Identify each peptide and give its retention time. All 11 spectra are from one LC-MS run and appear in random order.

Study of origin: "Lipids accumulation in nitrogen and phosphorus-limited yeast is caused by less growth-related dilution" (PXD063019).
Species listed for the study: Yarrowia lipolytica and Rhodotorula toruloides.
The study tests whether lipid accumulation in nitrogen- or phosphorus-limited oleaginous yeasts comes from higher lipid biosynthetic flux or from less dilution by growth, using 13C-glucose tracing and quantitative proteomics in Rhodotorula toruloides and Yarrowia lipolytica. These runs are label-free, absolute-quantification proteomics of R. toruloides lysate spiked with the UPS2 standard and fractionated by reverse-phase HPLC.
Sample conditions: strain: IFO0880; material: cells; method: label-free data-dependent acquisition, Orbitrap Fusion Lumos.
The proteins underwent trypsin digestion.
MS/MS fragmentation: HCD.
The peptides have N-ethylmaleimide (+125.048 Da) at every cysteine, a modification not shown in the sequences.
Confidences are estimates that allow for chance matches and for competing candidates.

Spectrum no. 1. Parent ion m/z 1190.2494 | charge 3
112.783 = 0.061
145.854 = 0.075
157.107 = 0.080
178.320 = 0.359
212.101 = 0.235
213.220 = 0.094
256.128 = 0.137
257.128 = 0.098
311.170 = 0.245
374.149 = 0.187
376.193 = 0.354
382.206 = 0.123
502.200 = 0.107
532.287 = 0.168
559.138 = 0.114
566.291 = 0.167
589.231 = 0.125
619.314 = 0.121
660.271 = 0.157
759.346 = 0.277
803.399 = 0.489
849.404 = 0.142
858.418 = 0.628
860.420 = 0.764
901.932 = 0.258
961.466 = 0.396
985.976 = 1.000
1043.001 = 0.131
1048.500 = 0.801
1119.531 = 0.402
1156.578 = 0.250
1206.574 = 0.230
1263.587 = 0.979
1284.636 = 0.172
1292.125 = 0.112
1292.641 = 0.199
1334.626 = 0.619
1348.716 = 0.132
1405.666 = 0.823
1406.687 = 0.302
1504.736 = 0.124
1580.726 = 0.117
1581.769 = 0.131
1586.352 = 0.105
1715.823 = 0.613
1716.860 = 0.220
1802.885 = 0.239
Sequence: NMQQSAVNLGLGALSNPASPNVAAGSASTGPSSGVGGSR
Reliability: very strong, 99%
Runners-up: -
Assigned peaks:
112.783 = 0.061 unknown
145.854 = 0.075 unknown
157.107 = 0.080 y1-H2O
178.320 = 0.359 unknown
212.101 = 0.235 int NP
213.220 = 0.094 unknown
256.128 = 0.137 int PAS
257.128 = 0.098 unknown
311.170 = 0.245 int PNV
374.149 = 0.187 b3
376.193 = 0.354 y4
382.206 = 0.123 int PNVA
502.200 = 0.107 b4
532.287 = 0.168 y6
559.138 = 0.114 unknown
566.291 = 0.167 int PASPNV
589.231 = 0.125 b5
619.314 = 0.121 y7
660.271 = 0.157 b6
759.346 = 0.277 b7
803.399 = 0.489 y9
849.404 = 0.142 y20-H2O^2
858.418 = 0.628 y20^2
860.420 = 0.764 y10
901.932 = 0.258 y21^2
961.466 = 0.396 y11
985.976 = 1.000 y23^2
1043.001 = 0.131 y24^2
1048.500 = 0.801 y12
1119.531 = 0.402 y13
1156.578 = 0.250 b11
1206.574 = 0.230 y14
1263.587 = 0.979 y15
1284.636 = 0.172 b13
1292.125 = 0.112 y30^2
1292.641 = 0.199 unknown
1334.626 = 0.619 y16
1348.716 = 0.132 unknown
1405.666 = 0.823 y17
1406.687 = 0.302 unknown
1504.736 = 0.124 y18
1580.726 = 0.117 unknown
1581.769 = 0.131 b16-NH3
1586.352 = 0.105 unknown
1715.823 = 0.613 y20
1716.860 = 0.220 unknown
1802.885 = 0.239 unknown
tR = 73.5 min

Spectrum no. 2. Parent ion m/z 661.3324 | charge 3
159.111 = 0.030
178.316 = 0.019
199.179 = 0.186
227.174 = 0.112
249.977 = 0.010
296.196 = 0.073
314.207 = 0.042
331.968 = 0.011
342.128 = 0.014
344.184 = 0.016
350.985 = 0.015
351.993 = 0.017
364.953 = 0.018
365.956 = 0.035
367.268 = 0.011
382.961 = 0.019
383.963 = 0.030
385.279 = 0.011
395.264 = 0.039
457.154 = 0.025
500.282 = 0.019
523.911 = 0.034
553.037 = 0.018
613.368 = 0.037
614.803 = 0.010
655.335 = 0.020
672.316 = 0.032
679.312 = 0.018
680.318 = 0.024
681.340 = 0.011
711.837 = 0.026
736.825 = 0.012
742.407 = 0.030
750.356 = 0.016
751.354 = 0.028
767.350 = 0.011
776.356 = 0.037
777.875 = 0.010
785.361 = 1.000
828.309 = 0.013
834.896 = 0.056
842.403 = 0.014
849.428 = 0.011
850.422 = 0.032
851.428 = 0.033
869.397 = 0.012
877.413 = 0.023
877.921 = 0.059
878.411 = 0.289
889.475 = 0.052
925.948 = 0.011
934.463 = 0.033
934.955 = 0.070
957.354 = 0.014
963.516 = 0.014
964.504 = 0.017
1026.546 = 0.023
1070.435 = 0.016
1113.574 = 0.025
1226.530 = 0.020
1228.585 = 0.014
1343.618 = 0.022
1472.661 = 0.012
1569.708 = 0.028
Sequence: ILSVPEDDSHFELRPVE
Reliability: very strong, 99%
Runners-up: -
Assigned peaks:
159.111 = 0.030 unknown
178.316 = 0.019 unknown
199.179 = 0.186 a2
227.174 = 0.112 b2
249.977 = 0.010 unknown
296.196 = 0.073 b3-H2O
314.207 = 0.042 b3
331.968 = 0.011 unknown
342.128 = 0.014 int PED
344.184 = 0.016 y3
350.985 = 0.015 unknown
351.993 = 0.017 unknown
364.953 = 0.018 unknown
365.956 = 0.035 unknown
367.268 = 0.011 unknown
382.961 = 0.019 unknown
383.963 = 0.030 unknown
385.279 = 0.011 unknown
395.264 = 0.039 b4-H2O
457.154 = 0.025 int PEDD
500.282 = 0.019 y4
523.911 = 0.034 unknown
553.037 = 0.018 unknown
613.368 = 0.037 y5
614.803 = 0.010 y10^2
655.335 = 0.020 prec-H2O^3
672.316 = 0.032 y11^2
679.312 = 0.018 unknown
680.318 = 0.024 unknown
681.340 = 0.011 unknown
711.837 = 0.026 unknown
736.825 = 0.012 y12^2
742.407 = 0.030 y6
750.356 = 0.016 unknown
751.354 = 0.028 unknown
767.350 = 0.011 unknown
776.356 = 0.037 y13-H2O^2
777.875 = 0.010 unknown
785.361 = 1.000 y13^2
828.309 = 0.013 unknown
834.896 = 0.056 y14^2
842.403 = 0.014 unknown
849.428 = 0.011 unknown
850.422 = 0.032 unknown
851.428 = 0.033 unknown
869.397 = 0.012 y15-H2O^2
877.413 = 0.023 unknown
877.921 = 0.059 unknown
878.411 = 0.289 y15^2
889.475 = 0.052 y7
925.948 = 0.011 y16-H2O^2
934.463 = 0.033 unknown
934.955 = 0.070 y16^2
957.354 = 0.014 unknown
963.516 = 0.014 unknown
964.504 = 0.017 unknown
1026.546 = 0.023 y8
1070.435 = 0.016 unknown
1113.574 = 0.025 y9
1226.530 = 0.020 unknown
1228.585 = 0.014 y10
1343.618 = 0.022 y11
1472.661 = 0.012 y12
1569.708 = 0.028 y13
tR = 72.2 min

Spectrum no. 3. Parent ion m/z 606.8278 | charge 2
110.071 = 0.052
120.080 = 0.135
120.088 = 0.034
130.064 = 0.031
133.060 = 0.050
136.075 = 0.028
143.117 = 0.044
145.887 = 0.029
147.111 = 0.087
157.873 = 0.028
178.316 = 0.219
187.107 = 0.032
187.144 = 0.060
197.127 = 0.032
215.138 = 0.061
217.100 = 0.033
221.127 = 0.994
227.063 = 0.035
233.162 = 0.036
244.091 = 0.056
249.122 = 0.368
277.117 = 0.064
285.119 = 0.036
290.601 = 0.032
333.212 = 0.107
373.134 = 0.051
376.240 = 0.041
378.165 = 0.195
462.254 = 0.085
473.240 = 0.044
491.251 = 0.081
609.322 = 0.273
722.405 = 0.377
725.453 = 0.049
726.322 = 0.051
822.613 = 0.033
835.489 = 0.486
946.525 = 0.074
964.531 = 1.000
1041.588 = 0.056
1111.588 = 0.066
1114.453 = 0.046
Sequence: TFELLFESVK
Reliability: very strong, 99%
Runners-up: -
Assigned peaks:
110.071 = 0.052 unknown
120.080 = 0.135 immonium F
120.088 = 0.034 unknown
130.064 = 0.031 unknown
133.060 = 0.050 unknown
136.075 = 0.028 unknown
143.117 = 0.044 unknown
145.887 = 0.029 unknown
147.111 = 0.087 y1
157.873 = 0.028 unknown
178.316 = 0.219 unknown
187.107 = 0.032 int SV
187.144 = 0.060 unknown
197.127 = 0.032 unknown
215.138 = 0.061 unknown
217.100 = 0.033 unknown
221.127 = 0.994 a2
227.063 = 0.035 unknown
233.162 = 0.036 unknown
244.091 = 0.056 unknown
249.122 = 0.368 b2
277.117 = 0.064 int FE
285.119 = 0.036 unknown
290.601 = 0.032 unknown
333.212 = 0.107 y3
373.134 = 0.051 unknown
376.240 = 0.041 unknown
378.165 = 0.195 b3
462.254 = 0.085 y4
473.240 = 0.044 b4-H2O
491.251 = 0.081 b4
609.322 = 0.273 y5
722.405 = 0.377 y6
725.453 = 0.049 unknown
726.322 = 0.051 unknown
822.613 = 0.033 unknown
835.489 = 0.486 y7
946.525 = 0.074 y8-H2O
964.531 = 1.000 y8
1041.588 = 0.056 unknown
1111.588 = 0.066 unknown
1114.453 = 0.046 unknown
tR = 82.1 min

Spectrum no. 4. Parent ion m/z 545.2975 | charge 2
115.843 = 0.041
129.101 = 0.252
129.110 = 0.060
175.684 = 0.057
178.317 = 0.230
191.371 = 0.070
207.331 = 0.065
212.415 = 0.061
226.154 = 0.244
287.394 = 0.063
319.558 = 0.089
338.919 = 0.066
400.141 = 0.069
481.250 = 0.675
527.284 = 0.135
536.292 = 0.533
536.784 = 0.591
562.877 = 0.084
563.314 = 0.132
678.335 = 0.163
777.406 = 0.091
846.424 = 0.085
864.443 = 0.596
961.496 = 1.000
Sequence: KPSVDTVTSR
Reliability: very strong, 99%
Runners-up: -
Assigned peaks:
115.843 = 0.041 unknown
129.101 = 0.252 unknown
129.110 = 0.060 unknown
175.684 = 0.057 unknown
178.317 = 0.230 unknown
191.371 = 0.070 unknown
207.331 = 0.065 unknown
212.415 = 0.061 unknown
226.154 = 0.244 b2
287.394 = 0.063 unknown
319.558 = 0.089 unknown
338.919 = 0.066 unknown
400.141 = 0.069 unknown
481.250 = 0.675 y9^2
527.284 = 0.135 b5
536.292 = 0.533 prec-H2O^2
536.784 = 0.591 prec-NH3^2
562.877 = 0.084 unknown
563.314 = 0.132 y5
678.335 = 0.163 y6
777.406 = 0.091 y7
846.424 = 0.085 y8-H2O
864.443 = 0.596 y8
961.496 = 1.000 y9
tR = 18.0 min

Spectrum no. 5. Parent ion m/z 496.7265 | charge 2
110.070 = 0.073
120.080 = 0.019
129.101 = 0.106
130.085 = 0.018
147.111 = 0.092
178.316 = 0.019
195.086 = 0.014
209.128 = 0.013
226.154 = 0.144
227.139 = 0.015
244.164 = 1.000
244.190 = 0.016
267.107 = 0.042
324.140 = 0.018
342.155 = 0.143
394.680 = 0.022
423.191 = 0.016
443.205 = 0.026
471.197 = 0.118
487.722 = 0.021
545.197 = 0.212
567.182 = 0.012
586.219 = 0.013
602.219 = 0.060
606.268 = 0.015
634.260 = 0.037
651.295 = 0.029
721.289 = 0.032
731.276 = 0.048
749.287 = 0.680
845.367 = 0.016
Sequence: FGHEYDPK
Reliability: very strong, 99%
Runners-up: -
Assigned peaks:
110.070 = 0.073 immonium H
120.080 = 0.019 immonium F
129.101 = 0.106 y1-H2O
130.085 = 0.018 y1-NH3
147.111 = 0.092 y1
178.316 = 0.019 unknown
195.086 = 0.014 int GH
209.128 = 0.013 unknown
226.154 = 0.144 y2-H2O
227.139 = 0.015 y2-NH3
244.164 = 1.000 y2
244.190 = 0.016 unknown
267.107 = 0.042 int HE
324.140 = 0.018 b3-H2O
342.155 = 0.143 b3
394.680 = 0.022 y6^2
423.191 = 0.016 y7^2
443.205 = 0.026 a4
471.197 = 0.118 b4
487.722 = 0.021 prec-H2O^2
545.197 = 0.212 int HEYD
567.182 = 0.012 unknown
586.219 = 0.013 unknown
602.219 = 0.060 unknown
606.268 = 0.015 a5
634.260 = 0.037 b5
651.295 = 0.029 y5
721.289 = 0.032 a6
731.276 = 0.048 b6-H2O
749.287 = 0.680 b6
845.367 = 0.016 y7
tR = 19.0 min

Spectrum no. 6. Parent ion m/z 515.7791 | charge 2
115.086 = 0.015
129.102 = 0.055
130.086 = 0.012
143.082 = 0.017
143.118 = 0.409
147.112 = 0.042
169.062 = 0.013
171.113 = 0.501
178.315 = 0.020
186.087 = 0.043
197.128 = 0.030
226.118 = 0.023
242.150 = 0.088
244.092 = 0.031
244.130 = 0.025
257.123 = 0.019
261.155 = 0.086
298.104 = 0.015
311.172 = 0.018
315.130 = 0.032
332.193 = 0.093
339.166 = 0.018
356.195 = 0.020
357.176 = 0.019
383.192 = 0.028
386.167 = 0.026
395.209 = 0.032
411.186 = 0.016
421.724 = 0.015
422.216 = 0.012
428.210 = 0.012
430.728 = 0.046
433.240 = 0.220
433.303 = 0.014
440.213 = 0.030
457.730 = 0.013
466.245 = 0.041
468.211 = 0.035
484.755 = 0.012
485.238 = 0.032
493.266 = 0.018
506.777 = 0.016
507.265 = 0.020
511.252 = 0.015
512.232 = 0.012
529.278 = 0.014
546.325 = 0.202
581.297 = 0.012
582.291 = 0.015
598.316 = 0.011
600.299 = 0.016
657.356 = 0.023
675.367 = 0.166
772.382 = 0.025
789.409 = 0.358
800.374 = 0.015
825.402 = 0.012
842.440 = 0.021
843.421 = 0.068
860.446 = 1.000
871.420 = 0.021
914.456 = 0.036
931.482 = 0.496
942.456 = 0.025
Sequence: VAANELTANK
Reliability: very strong, 99%
Runners-up: -
Assigned peaks:
115.086 = 0.015 int AA-CO
129.102 = 0.055 y1-H2O
130.086 = 0.012 y1-NH3
143.082 = 0.017 int AA
143.118 = 0.409 a2
147.112 = 0.042 y1
169.062 = 0.013 unknown
171.113 = 0.501 b2
178.315 = 0.020 unknown
186.087 = 0.043 int AN
197.128 = 0.030 unknown
226.118 = 0.023 unknown
242.150 = 0.088 b3
244.092 = 0.031 int NE
244.130 = 0.025 y2-NH3
257.123 = 0.019 int AAN
261.155 = 0.086 y2
298.104 = 0.015 unknown
311.172 = 0.018 unknown
315.130 = 0.032 int ANE
332.193 = 0.093 y3
339.166 = 0.018 b4-NH3
356.195 = 0.020 b4
357.176 = 0.019 int NEL
383.192 = 0.028 unknown
386.167 = 0.026 int AANE
395.209 = 0.032 y7^2
411.186 = 0.016 unknown
421.724 = 0.015 y8-H2O^2
422.216 = 0.012 y8-NH3^2
428.210 = 0.012 int ANEL
430.728 = 0.046 y8^2
433.240 = 0.220 y4
433.303 = 0.014 unknown
440.213 = 0.030 unknown
457.730 = 0.013 y9-NH3^2
466.245 = 0.041 y9^2
468.211 = 0.035 b5-NH3
484.755 = 0.012 unknown
485.238 = 0.032 b5
493.266 = 0.018 unknown
506.777 = 0.016 prec-H2O^2
507.265 = 0.020 prec-NH3^2
511.252 = 0.015 unknown
512.232 = 0.012 unknown
529.278 = 0.014 unknown
546.325 = 0.202 y5
581.297 = 0.012 b6-NH3
582.291 = 0.015 unknown
598.316 = 0.011 b6
600.299 = 0.016 unknown
657.356 = 0.023 y6-H2O
675.367 = 0.166 y6
772.382 = 0.025 y7-NH3
789.409 = 0.358 y7
800.374 = 0.015 unknown
825.402 = 0.012 unknown
842.440 = 0.021 y8-H2O
843.421 = 0.068 y8-NH3
860.446 = 1.000 y8
871.420 = 0.021 unknown
914.456 = 0.036 y9-NH3
931.482 = 0.496 y9
942.456 = 0.025 unknown
tR = 25.0 min

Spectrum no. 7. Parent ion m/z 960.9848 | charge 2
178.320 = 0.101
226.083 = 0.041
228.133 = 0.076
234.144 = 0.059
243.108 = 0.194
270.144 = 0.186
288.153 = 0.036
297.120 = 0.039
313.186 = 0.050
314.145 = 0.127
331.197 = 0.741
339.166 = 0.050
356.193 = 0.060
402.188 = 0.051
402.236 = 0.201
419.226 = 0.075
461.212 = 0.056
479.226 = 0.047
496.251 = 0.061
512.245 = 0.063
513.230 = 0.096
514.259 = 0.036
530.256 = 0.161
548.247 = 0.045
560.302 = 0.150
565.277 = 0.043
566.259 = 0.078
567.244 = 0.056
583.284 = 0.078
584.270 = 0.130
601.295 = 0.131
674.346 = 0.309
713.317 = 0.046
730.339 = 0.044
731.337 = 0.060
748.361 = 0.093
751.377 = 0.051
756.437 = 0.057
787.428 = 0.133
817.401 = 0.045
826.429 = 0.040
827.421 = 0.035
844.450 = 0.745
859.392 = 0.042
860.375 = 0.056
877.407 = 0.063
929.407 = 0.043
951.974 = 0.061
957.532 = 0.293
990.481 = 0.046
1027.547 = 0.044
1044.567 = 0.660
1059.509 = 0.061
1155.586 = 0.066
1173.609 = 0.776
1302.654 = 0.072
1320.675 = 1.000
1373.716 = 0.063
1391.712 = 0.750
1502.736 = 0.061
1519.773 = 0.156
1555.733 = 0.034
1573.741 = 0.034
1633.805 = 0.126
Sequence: SSINQAFESLGLNGTAPSK
Reliability: very strong, 99%
Runners-up: -
Assigned peaks:
178.320 = 0.101 unknown
226.083 = 0.041 unknown
228.133 = 0.076 int IN
234.144 = 0.059 y2
243.108 = 0.194 int NQ
270.144 = 0.186 b3-H2O
288.153 = 0.036 b3
297.120 = 0.039 unknown
313.186 = 0.050 y3-H2O
314.145 = 0.127 int NQA
331.197 = 0.741 y3
339.166 = 0.050 unknown
356.193 = 0.060 int INQ
402.188 = 0.051 unknown
402.236 = 0.201 y4
419.226 = 0.075 unknown
461.212 = 0.056 int NQAF
479.226 = 0.047 unknown
496.251 = 0.061 unknown
512.245 = 0.063 b5-H2O
513.230 = 0.096 b5-NH3
514.259 = 0.036 unknown
530.256 = 0.161 b5
548.247 = 0.045 unknown
560.302 = 0.150 y6
565.277 = 0.043 unknown
566.259 = 0.078 unknown
567.244 = 0.056 unknown
583.284 = 0.078 b6-H2O
584.270 = 0.130 b6-NH3
601.295 = 0.131 b6
674.346 = 0.309 y7
713.317 = 0.046 unknown
730.339 = 0.044 unknown
731.337 = 0.060 b7-NH3
748.361 = 0.093 b7
751.377 = 0.051 y15-H2O^2
756.437 = 0.057 unknown
787.428 = 0.133 y8
817.401 = 0.045 unknown
826.429 = 0.040 unknown
827.421 = 0.035 y9-NH3
844.450 = 0.745 y9
859.392 = 0.042 b8-H2O
860.375 = 0.056 b8-NH3
877.407 = 0.063 b8
929.407 = 0.043 unknown
951.974 = 0.061 prec-H2O^2
957.532 = 0.293 y10
990.481 = 0.046 unknown
1027.547 = 0.044 y11-NH3
1044.567 = 0.660 y11
1059.509 = 0.061 b10-H2O
1155.586 = 0.066 unknown
1173.609 = 0.776 y12
1302.654 = 0.072 unknown
1320.675 = 1.000 y13
1373.716 = 0.063 unknown
1391.712 = 0.750 y14
1502.736 = 0.061 unknown
1519.773 = 0.156 y15
1555.733 = 0.034 unknown
1573.741 = 0.034 b16-NH3
1633.805 = 0.126 y16
tR = 72.1 min

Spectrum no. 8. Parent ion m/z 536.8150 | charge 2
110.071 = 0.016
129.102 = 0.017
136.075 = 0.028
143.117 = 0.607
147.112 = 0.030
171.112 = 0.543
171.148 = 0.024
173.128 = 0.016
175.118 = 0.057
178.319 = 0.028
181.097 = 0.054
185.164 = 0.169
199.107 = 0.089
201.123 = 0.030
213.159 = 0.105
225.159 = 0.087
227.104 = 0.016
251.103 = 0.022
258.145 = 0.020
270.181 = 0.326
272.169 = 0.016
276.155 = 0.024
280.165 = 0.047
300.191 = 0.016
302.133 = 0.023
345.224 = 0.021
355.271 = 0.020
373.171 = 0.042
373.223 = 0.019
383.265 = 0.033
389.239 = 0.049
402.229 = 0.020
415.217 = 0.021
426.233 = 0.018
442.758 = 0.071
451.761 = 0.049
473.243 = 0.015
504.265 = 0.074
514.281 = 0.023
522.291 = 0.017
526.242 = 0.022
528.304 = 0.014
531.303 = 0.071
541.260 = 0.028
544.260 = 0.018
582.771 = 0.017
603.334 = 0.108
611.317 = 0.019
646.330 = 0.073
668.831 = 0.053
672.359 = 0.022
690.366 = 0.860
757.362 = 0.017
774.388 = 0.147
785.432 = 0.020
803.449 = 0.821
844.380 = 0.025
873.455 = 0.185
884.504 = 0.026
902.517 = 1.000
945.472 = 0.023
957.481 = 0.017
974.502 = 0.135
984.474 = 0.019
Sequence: AVVLSVDLEK
Reliability: very strong, 99%
Runners-up: -
Assigned peaks:
110.071 = 0.016 unknown
129.102 = 0.017 y1-H2O
136.075 = 0.028 unknown
143.117 = 0.607 a2
147.112 = 0.030 y1
171.112 = 0.543 b2
171.148 = 0.024 unknown
173.128 = 0.016 int LS-CO
175.118 = 0.057 unknown
178.319 = 0.028 unknown
181.097 = 0.054 unknown
185.164 = 0.169 int VL-CO
199.107 = 0.089 unknown
201.123 = 0.030 int LS
213.159 = 0.105 int VL
225.159 = 0.087 unknown
227.104 = 0.016 unknown
251.103 = 0.022 unknown
258.145 = 0.020 y2-H2O
270.181 = 0.326 b3
272.169 = 0.016 unknown
276.155 = 0.024 y2
280.165 = 0.047 unknown
300.191 = 0.016 int VLS
302.133 = 0.023 int SVD
345.224 = 0.021 unknown
355.271 = 0.020 a4
373.171 = 0.042 unknown
373.223 = 0.019 unknown
383.265 = 0.033 b4
389.239 = 0.049 y3
402.229 = 0.020 y7^2
415.217 = 0.021 int LSVD
426.233 = 0.018 unknown
442.758 = 0.071 y8-H2O^2
451.761 = 0.049 y8^2
473.243 = 0.015 unknown
504.265 = 0.074 y4
514.281 = 0.023 unknown
522.291 = 0.017 unknown
526.242 = 0.022 unknown
528.304 = 0.014 prec-NH3^2
531.303 = 0.071 unknown
541.260 = 0.028 unknown
544.260 = 0.018 unknown
582.771 = 0.017 unknown
603.334 = 0.108 y5
611.317 = 0.019 unknown
646.330 = 0.073 unknown
668.831 = 0.053 unknown
672.359 = 0.022 y6-H2O
690.366 = 0.860 y6
757.362 = 0.017 unknown
774.388 = 0.147 unknown
785.432 = 0.020 y7-H2O
803.449 = 0.821 y7
844.380 = 0.025 unknown
873.455 = 0.185 unknown
884.504 = 0.026 y8-H2O
902.517 = 1.000 y8
945.472 = 0.023 unknown
957.481 = 0.017 unknown
974.502 = 0.135 unknown
984.474 = 0.019 unknown
tR = 59.6 min

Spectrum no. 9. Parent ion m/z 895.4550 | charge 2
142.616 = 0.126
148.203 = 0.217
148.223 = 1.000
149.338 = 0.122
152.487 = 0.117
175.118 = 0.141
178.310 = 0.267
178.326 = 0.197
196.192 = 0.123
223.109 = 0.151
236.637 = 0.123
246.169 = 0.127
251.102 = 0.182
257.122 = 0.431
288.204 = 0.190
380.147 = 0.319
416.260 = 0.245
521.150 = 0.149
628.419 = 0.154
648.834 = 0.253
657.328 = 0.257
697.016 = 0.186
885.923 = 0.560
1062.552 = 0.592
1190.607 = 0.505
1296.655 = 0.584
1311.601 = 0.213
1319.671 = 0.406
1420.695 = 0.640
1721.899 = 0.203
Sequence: AANITEQGDFDVIQIR
Reliability: very strong, 99%
Runners-up: -
Assigned peaks:
142.616 = 0.126 unknown
148.203 = 0.217 unknown
148.223 = 1.000 unknown
149.338 = 0.122 unknown
152.487 = 0.117 unknown
175.118 = 0.141 y1
178.310 = 0.267 unknown
178.326 = 0.197 unknown
196.192 = 0.123 unknown
223.109 = 0.151 unknown
236.637 = 0.123 unknown
246.169 = 0.127 unknown
251.102 = 0.182 unknown
257.122 = 0.431 b3
288.204 = 0.190 y2
380.147 = 0.319 unknown
416.260 = 0.245 y3
521.150 = 0.149 unknown
628.419 = 0.154 y5
648.834 = 0.253 unknown
657.328 = 0.257 unknown
697.016 = 0.186 unknown
885.923 = 0.560 unknown
1062.552 = 0.592 y9
1190.607 = 0.505 y10
1296.655 = 0.584 unknown
1311.601 = 0.213 unknown
1319.671 = 0.406 y11
1420.695 = 0.640 y12
1721.899 = 0.203 unknown
tR = 70.1 min

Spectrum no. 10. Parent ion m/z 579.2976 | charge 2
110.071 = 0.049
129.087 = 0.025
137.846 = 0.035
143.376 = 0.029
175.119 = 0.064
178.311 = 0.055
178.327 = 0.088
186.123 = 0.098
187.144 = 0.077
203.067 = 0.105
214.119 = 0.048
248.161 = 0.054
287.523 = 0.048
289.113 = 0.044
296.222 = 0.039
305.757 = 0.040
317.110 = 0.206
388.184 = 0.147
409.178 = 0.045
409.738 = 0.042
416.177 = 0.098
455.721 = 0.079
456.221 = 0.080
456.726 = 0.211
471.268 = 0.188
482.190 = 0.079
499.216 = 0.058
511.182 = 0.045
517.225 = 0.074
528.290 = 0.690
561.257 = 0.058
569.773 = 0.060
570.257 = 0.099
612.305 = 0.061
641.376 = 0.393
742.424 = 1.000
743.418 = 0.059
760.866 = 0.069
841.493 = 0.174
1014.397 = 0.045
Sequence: SDNVTLGPQAR
Reliability: very strong, 99%
Runners-up: -
Assigned peaks:
110.071 = 0.049 unknown
129.087 = 0.025 unknown
137.846 = 0.035 unknown
143.376 = 0.029 unknown
175.119 = 0.064 y1
178.311 = 0.055 unknown
178.327 = 0.088 unknown
186.123 = 0.098 int NV-CO
187.144 = 0.077 unknown
203.067 = 0.105 b2
214.119 = 0.048 int NV
248.161 = 0.054 unknown
287.523 = 0.048 unknown
289.113 = 0.044 a3
296.222 = 0.039 unknown
305.757 = 0.040 unknown
317.110 = 0.206 b3
388.184 = 0.147 a4
409.178 = 0.045 unknown
409.738 = 0.042 unknown
416.177 = 0.098 b4
455.721 = 0.079 unknown
456.221 = 0.080 unknown
456.726 = 0.211 unknown
471.268 = 0.188 y4
482.190 = 0.079 unknown
499.216 = 0.058 b5-H2O
511.182 = 0.045 unknown
517.225 = 0.074 b5
528.290 = 0.690 y5
561.257 = 0.058 unknown
569.773 = 0.060 unknown
570.257 = 0.099 unknown
612.305 = 0.061 b6-H2O
641.376 = 0.393 y6
742.424 = 1.000 y7
743.418 = 0.059 unknown
760.866 = 0.069 unknown
841.493 = 0.174 y8
1014.397 = 0.045 unknown
tR = 30.8 min

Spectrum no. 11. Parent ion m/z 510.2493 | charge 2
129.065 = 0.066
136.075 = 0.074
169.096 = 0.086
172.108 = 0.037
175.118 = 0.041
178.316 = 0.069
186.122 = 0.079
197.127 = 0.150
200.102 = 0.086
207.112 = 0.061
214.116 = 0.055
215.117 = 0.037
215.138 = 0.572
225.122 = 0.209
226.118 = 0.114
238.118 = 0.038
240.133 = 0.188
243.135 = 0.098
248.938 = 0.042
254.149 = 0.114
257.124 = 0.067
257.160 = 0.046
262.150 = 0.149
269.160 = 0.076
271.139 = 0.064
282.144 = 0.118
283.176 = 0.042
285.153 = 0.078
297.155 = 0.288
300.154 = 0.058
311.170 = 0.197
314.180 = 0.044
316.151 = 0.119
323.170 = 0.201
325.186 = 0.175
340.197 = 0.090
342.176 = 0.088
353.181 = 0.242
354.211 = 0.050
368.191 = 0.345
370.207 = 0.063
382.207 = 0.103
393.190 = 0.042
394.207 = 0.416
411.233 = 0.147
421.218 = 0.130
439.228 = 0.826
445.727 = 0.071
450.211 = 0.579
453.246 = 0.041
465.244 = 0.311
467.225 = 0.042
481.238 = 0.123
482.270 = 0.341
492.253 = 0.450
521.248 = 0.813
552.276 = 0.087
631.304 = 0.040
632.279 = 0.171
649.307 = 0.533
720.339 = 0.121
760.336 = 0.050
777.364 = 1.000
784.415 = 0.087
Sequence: ELGAQAGMSR
Reliability: very strong, 99%
Runners-up: -
Assigned peaks:
129.065 = 0.066 int GA
136.075 = 0.074 unknown
169.096 = 0.086 unknown
172.108 = 0.037 int AQ-CO
175.118 = 0.041 y1
178.316 = 0.069 unknown
186.122 = 0.079 unknown
197.127 = 0.150 unknown
200.102 = 0.086 int AQ
207.112 = 0.061 unknown
214.116 = 0.055 unknown
215.117 = 0.037 unknown
215.138 = 0.572 a2
225.122 = 0.209 b2-H2O
226.118 = 0.114 unknown
238.118 = 0.038 unknown
240.133 = 0.188 unknown
243.135 = 0.098 b2
248.938 = 0.042 unknown
254.149 = 0.114 unknown
257.124 = 0.067 int GAQ
257.160 = 0.046 unknown
262.150 = 0.149 y2
269.160 = 0.076 unknown
271.139 = 0.064 int AQA
282.144 = 0.118 b3-H2O
283.176 = 0.042 unknown
285.153 = 0.078 unknown
297.155 = 0.288 unknown
300.154 = 0.058 b3
311.170 = 0.197 unknown
314.180 = 0.044 unknown
316.151 = 0.119 y6-H2O^2
323.170 = 0.201 unknown
325.186 = 0.175 unknown
340.197 = 0.090 unknown
342.176 = 0.088 unknown
353.181 = 0.242 b4-H2O
354.211 = 0.050 unknown
368.191 = 0.345 unknown
370.207 = 0.063 int LGAQ
382.207 = 0.103 unknown
393.190 = 0.042 y3
394.207 = 0.416 unknown
411.233 = 0.147 unknown
421.218 = 0.130 unknown
439.228 = 0.826 unknown
445.727 = 0.071 y9^2
450.211 = 0.579 y4
453.246 = 0.041 unknown
465.244 = 0.311 unknown
467.225 = 0.042 unknown
481.238 = 0.123 b5-H2O
482.270 = 0.341 unknown
492.253 = 0.450 unknown
521.248 = 0.813 y5
552.276 = 0.087 b6-H2O
631.304 = 0.040 unknown
632.279 = 0.171 y6-NH3
649.307 = 0.533 y6
720.339 = 0.121 y7
760.336 = 0.050 y8-NH3
777.364 = 1.000 y8
784.415 = 0.087 unknown
tR = 24.9 min